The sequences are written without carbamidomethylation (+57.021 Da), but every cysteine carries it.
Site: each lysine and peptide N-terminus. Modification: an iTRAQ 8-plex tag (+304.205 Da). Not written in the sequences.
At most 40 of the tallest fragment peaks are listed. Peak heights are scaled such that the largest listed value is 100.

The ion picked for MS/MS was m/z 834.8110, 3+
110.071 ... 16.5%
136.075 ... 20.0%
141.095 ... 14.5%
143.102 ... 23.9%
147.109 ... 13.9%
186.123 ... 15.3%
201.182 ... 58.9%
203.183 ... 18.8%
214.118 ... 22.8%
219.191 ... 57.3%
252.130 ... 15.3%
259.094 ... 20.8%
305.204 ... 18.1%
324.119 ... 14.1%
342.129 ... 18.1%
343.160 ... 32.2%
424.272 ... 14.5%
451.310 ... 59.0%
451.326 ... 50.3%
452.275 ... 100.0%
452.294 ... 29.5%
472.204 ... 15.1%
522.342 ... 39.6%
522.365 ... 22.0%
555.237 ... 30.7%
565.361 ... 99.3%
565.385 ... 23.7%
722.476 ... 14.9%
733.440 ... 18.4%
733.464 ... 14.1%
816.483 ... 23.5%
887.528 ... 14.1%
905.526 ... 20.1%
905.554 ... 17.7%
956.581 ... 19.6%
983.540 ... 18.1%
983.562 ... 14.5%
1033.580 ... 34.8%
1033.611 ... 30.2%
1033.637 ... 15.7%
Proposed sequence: FLPATAQVASQQGTYLAK [0.90]
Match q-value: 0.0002
Precursor neutral mass: 2501.411 Da
Peak annotations: 136.075 [immonium Y] | 451.326 [y1] | 452.275 [b1] | 522.365 [y2] | 565.361 [b2] | 733.464 [b4] | 816.483 [b5-H2O] | 887.528 [b6-H2O] | 905.526 [b6] | 956.581 [y6] | 1033.611 [b7]

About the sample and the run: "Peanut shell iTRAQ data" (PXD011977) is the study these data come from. The origin of the sample is Arachis hypogaea. Conditions of this sample: run type: fraction series; material: shell; extract: high-pH reversed-phase peptide fraction; itraq channels: mixed treatment conditions. Digested with trypsin. Mass spectrometer used: TripleTOF 5600.